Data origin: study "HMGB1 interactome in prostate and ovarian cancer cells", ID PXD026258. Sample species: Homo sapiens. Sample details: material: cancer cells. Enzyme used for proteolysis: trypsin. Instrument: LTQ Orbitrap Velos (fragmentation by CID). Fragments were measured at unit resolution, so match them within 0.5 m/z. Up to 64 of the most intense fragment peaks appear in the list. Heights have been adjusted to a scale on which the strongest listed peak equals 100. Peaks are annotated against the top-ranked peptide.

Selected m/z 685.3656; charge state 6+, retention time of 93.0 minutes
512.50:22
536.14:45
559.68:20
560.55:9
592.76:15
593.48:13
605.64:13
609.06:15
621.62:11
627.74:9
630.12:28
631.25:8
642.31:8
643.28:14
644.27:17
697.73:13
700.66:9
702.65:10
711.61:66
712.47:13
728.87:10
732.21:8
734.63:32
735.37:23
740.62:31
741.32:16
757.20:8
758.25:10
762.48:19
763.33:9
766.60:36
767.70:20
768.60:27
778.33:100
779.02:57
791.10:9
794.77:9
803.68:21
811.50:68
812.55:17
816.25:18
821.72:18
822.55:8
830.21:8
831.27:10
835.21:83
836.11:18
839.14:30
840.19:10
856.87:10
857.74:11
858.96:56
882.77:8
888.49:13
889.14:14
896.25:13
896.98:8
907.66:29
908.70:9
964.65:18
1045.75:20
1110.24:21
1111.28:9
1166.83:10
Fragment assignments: 1045.75: y19 2+; 1110.24: y20 2+ +E; 740.62: y20 3+; 1166.83: y21 2+ +L; 778.33: y21 3+; 811.50: y22 3+ +V; 835.21: y23 3+ +A; 858.96: y24 3+ +A; 711.61: b14 2+; 803.68: b16 2+ +LA; 839.14: b17 2+ +A; 888.49: b18 2+ +V; 642.31: y5-H2O
Candidate: GNYSERVGAGAPVYLAAVLEYLTAEILELAGNAARDNKK
ID confidence: very likely, 90%
Lower-ranked matches: nothing close
Chemical formula: C182H292N50O58
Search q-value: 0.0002
Residues whose order the peaks leave open: G1-Y14, Y21-K39